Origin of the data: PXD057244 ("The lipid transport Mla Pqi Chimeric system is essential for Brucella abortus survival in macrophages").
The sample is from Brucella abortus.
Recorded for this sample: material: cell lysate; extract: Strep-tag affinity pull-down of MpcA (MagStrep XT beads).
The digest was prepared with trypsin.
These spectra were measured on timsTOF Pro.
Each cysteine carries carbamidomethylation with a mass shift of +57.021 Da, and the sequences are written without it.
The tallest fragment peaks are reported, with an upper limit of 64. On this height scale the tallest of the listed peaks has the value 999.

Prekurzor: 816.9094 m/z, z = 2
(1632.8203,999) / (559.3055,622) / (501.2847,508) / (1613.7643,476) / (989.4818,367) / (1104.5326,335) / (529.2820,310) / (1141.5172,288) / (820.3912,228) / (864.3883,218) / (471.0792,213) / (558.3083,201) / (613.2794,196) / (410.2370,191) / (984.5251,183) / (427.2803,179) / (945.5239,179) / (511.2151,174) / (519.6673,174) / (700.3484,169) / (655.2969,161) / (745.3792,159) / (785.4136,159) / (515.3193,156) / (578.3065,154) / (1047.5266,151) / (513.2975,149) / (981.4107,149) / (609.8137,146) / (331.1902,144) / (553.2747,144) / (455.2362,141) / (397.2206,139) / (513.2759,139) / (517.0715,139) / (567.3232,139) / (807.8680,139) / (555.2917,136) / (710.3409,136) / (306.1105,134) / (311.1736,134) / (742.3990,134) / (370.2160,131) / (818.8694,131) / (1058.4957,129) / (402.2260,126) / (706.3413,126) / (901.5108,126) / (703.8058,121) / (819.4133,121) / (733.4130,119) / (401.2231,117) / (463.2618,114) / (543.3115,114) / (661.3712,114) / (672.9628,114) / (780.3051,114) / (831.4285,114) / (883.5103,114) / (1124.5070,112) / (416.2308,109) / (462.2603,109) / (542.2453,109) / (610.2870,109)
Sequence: MGLGGLGGGLGGM[+15.9949]PDLSK
ID confidence: 90%
PTMs: oxidation on M13
Formula: C68H117N19O23S2
Calculated mass: 1631.8011 Da
Precursor error: +1.9 ppm
Explained intensity: 30%
Cleavages seen: 7 of 17
From protein: Signal recognition particle protein (ffh, Q57B63)
Residues: 449-466
Protein's organism: Brucella abortus
Observed mass: 1631.804 Da
Order not fixed by the main ion series: M1-L6, D15-K18
Labelled peaks: 462.26 = y4 | 501.28 = a6 | 529.28 = b6 | 559.31 = y5 | 700.35 = b9 | 706.34 = y6 | 820.39 = y8 | 1047.53 = y11 | 1104.53 = y12 | 1632.82 = parent